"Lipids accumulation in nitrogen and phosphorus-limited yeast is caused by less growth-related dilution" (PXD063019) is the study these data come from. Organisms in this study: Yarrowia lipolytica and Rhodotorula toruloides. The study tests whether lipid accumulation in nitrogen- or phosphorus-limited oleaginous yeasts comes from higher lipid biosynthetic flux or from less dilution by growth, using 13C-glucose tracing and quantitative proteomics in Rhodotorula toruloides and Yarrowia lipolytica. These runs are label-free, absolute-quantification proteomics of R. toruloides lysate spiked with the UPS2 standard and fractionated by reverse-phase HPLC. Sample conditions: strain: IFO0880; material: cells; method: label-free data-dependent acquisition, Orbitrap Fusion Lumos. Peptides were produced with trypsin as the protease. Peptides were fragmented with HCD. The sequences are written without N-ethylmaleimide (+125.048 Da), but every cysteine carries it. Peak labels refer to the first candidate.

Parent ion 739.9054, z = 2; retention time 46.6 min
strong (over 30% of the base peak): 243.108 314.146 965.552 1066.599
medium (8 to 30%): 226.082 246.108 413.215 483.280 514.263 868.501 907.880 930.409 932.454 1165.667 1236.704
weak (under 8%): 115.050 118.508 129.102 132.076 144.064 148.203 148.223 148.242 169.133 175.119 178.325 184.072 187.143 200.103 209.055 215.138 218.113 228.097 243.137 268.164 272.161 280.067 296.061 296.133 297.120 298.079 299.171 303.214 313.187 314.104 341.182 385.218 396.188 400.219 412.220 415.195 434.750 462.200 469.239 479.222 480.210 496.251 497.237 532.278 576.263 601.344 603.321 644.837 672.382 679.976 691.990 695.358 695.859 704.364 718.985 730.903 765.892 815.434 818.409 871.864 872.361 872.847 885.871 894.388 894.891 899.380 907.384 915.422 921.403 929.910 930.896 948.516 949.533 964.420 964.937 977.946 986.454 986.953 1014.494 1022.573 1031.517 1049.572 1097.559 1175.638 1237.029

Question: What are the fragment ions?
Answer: y1 175.119; y6 601.344; y7 672.382; y9 868.501; y9++ 434.750; y10 965.552; y10++ 483.280; y11 1066.599; y12 1165.667; y13 1236.704; b2 243.108; b3 314.146; b4 413.215; b5 514.263; y11-NH3 1049.572; b2-NH3 226.082; b3-H2O 296.133; b3-NH3 297.120; b4-NH3 396.188; b5-H2O 496.251; b5-NH3 497.237; a4 385.218; prec-H2O++ 730.903; int(QA) 200.103; int(PVA) 268.164; int(AVT) 272.161; int(QAV) 299.171; int(VAAA) 313.187; int(QAVT) 400.219

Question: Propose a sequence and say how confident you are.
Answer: NQAVTPPVAAANGLR (high)

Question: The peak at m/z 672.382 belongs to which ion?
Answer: The ion y7 gives the peak at m/z 672.382; it corresponds to the last 7 residues (AAANGLR), charge 1+.

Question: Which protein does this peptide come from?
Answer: 60Kd inner membrane protein-domain containing protein (FGENESH: predicted gene_13.25, A0A0K3CL17, Rhodotorula toruloides), residues 463 to 477.

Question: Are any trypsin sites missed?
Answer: It has none.

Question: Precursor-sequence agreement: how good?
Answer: The mass error is -2.6 ppm, as the calculated m/z is 739.9073.